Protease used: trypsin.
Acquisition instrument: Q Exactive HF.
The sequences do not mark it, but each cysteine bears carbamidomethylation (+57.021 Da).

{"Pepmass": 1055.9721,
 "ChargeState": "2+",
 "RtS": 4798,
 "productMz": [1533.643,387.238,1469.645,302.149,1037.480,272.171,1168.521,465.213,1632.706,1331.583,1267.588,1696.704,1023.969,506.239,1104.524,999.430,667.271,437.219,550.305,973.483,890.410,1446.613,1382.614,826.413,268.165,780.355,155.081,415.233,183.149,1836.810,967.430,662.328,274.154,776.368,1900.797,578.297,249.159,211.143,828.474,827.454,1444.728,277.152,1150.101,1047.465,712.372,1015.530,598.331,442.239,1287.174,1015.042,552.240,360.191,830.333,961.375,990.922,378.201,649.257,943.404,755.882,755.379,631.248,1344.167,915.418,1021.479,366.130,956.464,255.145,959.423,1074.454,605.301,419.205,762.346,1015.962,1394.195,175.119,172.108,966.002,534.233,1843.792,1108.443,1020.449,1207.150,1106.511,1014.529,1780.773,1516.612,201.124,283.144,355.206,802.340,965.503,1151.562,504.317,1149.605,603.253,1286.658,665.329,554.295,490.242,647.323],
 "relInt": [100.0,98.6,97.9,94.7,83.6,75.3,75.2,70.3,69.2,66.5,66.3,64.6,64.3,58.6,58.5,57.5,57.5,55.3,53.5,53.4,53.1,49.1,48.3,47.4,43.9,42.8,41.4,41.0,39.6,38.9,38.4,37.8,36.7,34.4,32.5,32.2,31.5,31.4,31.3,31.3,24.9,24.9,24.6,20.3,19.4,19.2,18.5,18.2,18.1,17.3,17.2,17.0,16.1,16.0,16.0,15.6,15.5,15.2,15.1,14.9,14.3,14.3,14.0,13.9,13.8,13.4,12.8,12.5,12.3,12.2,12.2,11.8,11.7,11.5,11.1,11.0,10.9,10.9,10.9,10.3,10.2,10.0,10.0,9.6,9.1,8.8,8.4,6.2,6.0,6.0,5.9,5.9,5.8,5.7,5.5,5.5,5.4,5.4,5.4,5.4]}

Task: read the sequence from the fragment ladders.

The 2+ precursor at m/z 1055.9721 corresponds to a neutral mass of 2109.930 Da.

Starting from water plus a proton (19.018), the y series reads from the C-terminus:
y1 175.119: +156.101 = R
y2 272.171: +97.052 = P
y3 419.205: +147.034 = M(+15.99)
y4 506.239: +87.034 = S
y5 605.301: +99.062 = V
y6 662.328: +57.027 = G
y7 776.368: +114.040 = N
y8 890.410: +114.042 = N
y9 1037.480: +147.070 = F
y10 1168.521: +131.041 = M
y11 1331.583: +163.062 = Y
y12 1446.613: +115.030 = D
y13 1533.643: +87.030 = S
y14 1696.704: +163.061 = Y
y16 1900.797: +204.093 = possibly F + G
Interval from the last y ion to the full peptide (MH+): 210.14 = possibly L/I + P

From a start of one proton (1.007), the b ions read from the N-terminal end:
b2 211.143: +210.136 = possibly L/I + P
b3 268.165: +57.022 = G
b4 415.233: +147.068 = F
b5 578.297: +163.064 = Y
b6 665.329: +87.032 = S
b7 780.355: +115.026 = D
b9 1074.454: +294.099 = possibly F + M(+15.99), or M + Y

Combined: <210.136>GFYSDYMFNNGVSM[Oxidation]PR. These steps give only the mass of each gap.

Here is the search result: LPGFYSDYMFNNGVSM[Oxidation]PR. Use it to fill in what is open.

The gap of 210.136 is LP, calculated 210.137.
Calculated mass 2109.929 Da; observed 2109.930 Da.

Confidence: secure
Matched peaks: 155.08 [int PG] | 175.12 [y1] | 183.15 [a2] | 211.14 [b2] | 255.15 [y2-NH3] | 268.17 [b3] | 272.17 [y2] | 302.15 [int PGF] | 355.21 [y3-CH4SO] | 366.13 [int YSD] | 387.24 [a4] | 415.23 [b4] | 419.21 [y3] | 442.24 [y4-CH4SO] | 465.21 [int PGFY] | 506.24 [y4] | 550.31 [a5] | 552.24 [int PGFYS] | 578.30 [b5] | 598.33 [y6-CH4SO] | 605.30 [y5] | 647.32 [b6-H2O] | 662.33 [y6] | 665.33 [b6] | 667.27 [int PGFYSD] | 712.37 [y7-CH4SO] | 762.35 [b7-H2O] | 776.37 [y7] | 780.36 [b7] | 826.41 [y8-CH4SO] | 890.41 [y8] | 967.43 [y17-CH4SO++] | 973.48 [y9-CH4SO] | 990.92 [y17-NH3++] | 999.43 [y17++] | 1020.45 [y9-NH3] | 1023.97 [p-CH4SO++] | 1037.48 [y9] | 1047.47 [p-NH3++] | 1074.45 [b9] | 1104.52 [y10-CH4SO] | 1168.52 [y10] | 1267.59 [y11-CH4SO] | 1331.58 [y11] | 1382.61 [y12-CH4SO] | 1446.61 [y12] | 1469.65 [y13-CH4SO] | 1516.61 [y13-NH3] | 1533.64 [y13] | 1632.71 [y14-CH4SO] | 1696.70 [y14] | 1900.80 [y16]